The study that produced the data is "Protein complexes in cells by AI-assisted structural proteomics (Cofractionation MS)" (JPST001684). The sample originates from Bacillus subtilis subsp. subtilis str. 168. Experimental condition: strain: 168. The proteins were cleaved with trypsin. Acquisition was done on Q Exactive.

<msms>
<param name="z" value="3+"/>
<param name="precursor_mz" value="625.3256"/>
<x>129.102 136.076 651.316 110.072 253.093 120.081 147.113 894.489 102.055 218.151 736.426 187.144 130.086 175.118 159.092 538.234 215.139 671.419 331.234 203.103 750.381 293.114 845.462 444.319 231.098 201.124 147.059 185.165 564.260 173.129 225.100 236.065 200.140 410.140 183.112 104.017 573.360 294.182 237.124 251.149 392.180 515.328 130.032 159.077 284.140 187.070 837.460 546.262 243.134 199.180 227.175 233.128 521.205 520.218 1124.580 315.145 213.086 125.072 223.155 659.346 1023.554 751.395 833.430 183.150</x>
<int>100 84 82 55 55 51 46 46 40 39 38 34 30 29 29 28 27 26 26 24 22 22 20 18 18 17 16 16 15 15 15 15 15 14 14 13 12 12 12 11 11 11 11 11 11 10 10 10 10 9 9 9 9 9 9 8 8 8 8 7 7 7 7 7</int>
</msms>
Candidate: KMYDIVTEGTYEIIAK (50%); or KMYDIVTEGTYELIAK (50%)
Observed mass: 1872.955 Da
Peak assignments (top candidate): {"imm. E": 102.055, "y1-H2O": 129.102, "y1-NH3": 130.086, "imm. Y": 136.076, "y1": 147.113, "y2-H2O": 200.140, "y2-NH3": 201.124, "b3-H2O^2": 203.103, "y2": 218.151, "y3": 331.234, "int. YDI": 392.180, "int. MYD": 410.140, "y4": 444.319, "b4-H2O": 520.218, "b4-NH3": 521.205, "b4": 538.234, "y5": 573.360, "b5": 651.316, "y6": 736.426, "b6": 750.381, "b7-H2O": 833.430, "y7": 837.460, "y8": 894.489, "y9": 1023.554, "y10": 1124.580}